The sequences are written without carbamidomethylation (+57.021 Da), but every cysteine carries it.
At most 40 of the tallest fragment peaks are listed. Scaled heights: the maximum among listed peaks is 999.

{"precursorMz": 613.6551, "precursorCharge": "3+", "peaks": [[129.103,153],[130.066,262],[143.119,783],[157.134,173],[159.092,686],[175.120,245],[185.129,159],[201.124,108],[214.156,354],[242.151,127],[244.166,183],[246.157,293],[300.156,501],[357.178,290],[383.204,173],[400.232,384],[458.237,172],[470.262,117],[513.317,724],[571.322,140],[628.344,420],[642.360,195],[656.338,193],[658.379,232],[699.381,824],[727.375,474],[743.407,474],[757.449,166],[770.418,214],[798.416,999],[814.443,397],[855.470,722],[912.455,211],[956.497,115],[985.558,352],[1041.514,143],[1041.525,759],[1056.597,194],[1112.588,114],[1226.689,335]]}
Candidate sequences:
- AREEVAAAWGVADLPQR | high, 99%
Modifications: none
Precursor error: -0.0 ppm
Intensity explained: 51%
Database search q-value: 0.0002
Protein: NADH-quinone oxidoreductase (nqo5, A0ABY3Z3B9)
Protein positions: 567-583
Protein's organism: Streptomyces rimosus
Observed mass: 1837.943 Da
Ion assignments:
  159.092 imm(W)
  175.120 y1
  242.151 internal VAA
  300.156 internal EVA
  383.204 y3-NH3
  400.232 y3
  513.317 y4
  628.344 y5
  656.338 b6
  699.381 y6
  727.375 b7
  770.418 a8
  798.416 b8
  855.470 y8
  1041.514 b10
  1112.588 y10

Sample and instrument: Sampled organism(s): Streptomyces rimosus subsp. rimosus. Glass-bead lysis in ammonium bicarbonate, trifluoroethanol, DTT/iodoacetamide, trypsin digestion, SepPak cleanup; nanoLC C18 67 min gradient on Q Exactive Plus, data-dependent top 10 HCD; MaxQuant label-free quantification. Conditions of this sample: material: cells. Protease for the digest: trypsin. Charge deconvolution was applied to those fragments whose charge was readable.